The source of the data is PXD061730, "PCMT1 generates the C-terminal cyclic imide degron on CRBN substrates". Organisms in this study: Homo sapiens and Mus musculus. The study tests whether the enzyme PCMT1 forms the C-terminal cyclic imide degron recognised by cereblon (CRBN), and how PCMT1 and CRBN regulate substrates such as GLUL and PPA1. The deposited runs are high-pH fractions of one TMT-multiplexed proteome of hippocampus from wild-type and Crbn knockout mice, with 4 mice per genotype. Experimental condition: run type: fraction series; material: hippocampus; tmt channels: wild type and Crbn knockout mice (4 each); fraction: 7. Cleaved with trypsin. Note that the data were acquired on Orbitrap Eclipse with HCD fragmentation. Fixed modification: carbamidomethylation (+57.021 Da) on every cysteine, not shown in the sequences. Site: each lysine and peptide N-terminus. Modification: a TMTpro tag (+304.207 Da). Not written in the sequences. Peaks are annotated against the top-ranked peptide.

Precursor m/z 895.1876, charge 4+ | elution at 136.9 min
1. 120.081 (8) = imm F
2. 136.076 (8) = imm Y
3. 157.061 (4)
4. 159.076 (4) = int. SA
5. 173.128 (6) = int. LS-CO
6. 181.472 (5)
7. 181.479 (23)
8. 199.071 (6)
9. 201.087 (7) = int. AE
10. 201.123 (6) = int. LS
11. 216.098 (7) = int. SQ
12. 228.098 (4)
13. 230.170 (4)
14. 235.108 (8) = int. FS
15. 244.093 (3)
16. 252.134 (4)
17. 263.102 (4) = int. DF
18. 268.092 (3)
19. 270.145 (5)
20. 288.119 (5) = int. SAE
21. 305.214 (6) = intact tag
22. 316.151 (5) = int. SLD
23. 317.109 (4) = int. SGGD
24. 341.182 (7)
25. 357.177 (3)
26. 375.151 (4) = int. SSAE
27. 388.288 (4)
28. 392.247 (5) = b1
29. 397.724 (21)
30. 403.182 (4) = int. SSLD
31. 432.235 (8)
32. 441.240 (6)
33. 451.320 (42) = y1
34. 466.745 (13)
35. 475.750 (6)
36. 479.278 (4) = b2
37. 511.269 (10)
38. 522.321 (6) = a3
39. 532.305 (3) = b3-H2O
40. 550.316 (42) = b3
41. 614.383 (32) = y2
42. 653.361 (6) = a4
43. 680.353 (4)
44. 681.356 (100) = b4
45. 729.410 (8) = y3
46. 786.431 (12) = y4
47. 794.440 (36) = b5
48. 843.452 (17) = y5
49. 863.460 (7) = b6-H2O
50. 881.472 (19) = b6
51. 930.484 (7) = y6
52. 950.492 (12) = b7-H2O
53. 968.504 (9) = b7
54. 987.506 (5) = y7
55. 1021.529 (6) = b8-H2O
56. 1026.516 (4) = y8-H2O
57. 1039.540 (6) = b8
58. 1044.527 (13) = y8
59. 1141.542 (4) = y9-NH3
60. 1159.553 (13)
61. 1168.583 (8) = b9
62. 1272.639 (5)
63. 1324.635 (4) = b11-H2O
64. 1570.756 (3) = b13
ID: SSAMLSSAESSLDFSQSSSLLNGGSGGDYK, very strong
Modifications: only the fixed ones | Chemical formula: C138[13C]14H243N35[15N]4O57S | Monoisotopic mass: 3576.7387 Da | Matched intensity: 75% | Bond coverage: 18 of 29 | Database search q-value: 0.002 | From protein: Neurofilament medium polypeptide (Nefm, P08553) | Protein positions: 64-93 | Species: Mus musculus | Precursor neutral mass: 3576.721 Da | Residues whose order the peaks leave open: S10-D13, F14-N22